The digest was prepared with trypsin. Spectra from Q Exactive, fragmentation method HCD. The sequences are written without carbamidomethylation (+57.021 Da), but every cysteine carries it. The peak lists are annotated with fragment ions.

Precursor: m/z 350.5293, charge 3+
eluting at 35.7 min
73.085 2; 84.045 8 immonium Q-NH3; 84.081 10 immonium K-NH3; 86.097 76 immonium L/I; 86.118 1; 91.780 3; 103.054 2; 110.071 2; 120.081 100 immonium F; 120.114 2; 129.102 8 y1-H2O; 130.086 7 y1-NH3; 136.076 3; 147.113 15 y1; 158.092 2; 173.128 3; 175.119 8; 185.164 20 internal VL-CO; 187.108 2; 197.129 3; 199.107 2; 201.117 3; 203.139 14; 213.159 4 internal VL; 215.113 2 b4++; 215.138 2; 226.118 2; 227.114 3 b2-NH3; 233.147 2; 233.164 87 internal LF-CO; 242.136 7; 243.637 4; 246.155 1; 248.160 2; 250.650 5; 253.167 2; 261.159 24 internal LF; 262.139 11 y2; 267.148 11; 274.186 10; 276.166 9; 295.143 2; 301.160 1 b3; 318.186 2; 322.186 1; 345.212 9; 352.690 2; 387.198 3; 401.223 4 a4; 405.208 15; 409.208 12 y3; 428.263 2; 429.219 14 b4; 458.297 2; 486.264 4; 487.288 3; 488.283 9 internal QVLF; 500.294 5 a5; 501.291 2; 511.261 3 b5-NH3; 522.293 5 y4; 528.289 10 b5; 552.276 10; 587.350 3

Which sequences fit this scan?
SRGQVLFDK (confidence 99%)

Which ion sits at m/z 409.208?
m/z 409.208 is labelled y3, which refers to the last 3 residues (FDK), charge 1+.

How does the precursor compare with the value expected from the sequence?
Since the calculated m/z is 350.5295, the error works out to -0.4 ppm.

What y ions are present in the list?
y1, y2, y3 and y4.

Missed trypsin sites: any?
The sequence shows 1: after R2.